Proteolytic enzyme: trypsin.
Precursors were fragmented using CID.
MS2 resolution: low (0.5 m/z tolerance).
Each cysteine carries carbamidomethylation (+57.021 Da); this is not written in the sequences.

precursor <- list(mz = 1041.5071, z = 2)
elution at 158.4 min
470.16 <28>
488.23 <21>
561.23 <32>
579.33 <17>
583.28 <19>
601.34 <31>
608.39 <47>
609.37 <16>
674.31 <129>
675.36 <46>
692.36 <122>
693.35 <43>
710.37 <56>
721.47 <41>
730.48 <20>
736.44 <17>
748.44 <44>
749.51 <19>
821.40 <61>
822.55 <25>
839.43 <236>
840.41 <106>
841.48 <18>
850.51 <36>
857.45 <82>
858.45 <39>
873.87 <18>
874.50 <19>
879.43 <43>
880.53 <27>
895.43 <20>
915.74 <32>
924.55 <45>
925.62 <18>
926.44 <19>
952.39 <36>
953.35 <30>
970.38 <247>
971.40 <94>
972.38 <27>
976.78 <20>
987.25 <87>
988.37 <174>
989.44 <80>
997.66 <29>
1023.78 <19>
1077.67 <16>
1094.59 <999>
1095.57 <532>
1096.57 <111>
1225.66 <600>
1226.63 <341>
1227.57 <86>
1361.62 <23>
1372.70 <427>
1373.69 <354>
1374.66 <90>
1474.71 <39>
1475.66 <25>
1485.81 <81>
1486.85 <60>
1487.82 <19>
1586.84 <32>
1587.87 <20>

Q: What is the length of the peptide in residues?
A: 17 amino acid residues.

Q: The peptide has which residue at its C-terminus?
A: Residue: lysine (K).

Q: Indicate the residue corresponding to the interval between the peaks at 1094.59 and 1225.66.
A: The gap comes to 131.07. The residue that fits is methionine (M), residue mass 131.04.

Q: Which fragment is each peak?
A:
608.39 y5
609.37 y5+i
692.36 b6-18
710.37 b6
721.47 y6
839.43 b7-18
840.41 b7-18+i
850.51 y7
857.45 b7
858.45 b7+i
924.55 y15^2
970.38 b8-18
971.40 b8-18+i
988.37 b8
989.44 b8+i
997.66 y8
1094.59 y9
1095.57 y9+i
1225.66 y10
1226.63 y10+i
1361.62 b11
1372.70 y11
1373.69 y11+i
1474.71 b12
1475.66 b12+i
1485.81 y12
1486.85 y12+i
1586.84 y13
1587.87 y13+i

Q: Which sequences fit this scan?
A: SFTCTLFMPFEIFNSIK
Confidence: confident, 99%

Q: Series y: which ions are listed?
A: y5, y6, y7, y8, y9, y10, y11, y12, y13 and y15.

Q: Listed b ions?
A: b6, b7, b8, b11 and b12.

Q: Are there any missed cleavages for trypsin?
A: No site was missed.

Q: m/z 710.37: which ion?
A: Ion: b6. m/z: 710.37. Corresponds to the first 6 residues (SFTCTL), charge 1+.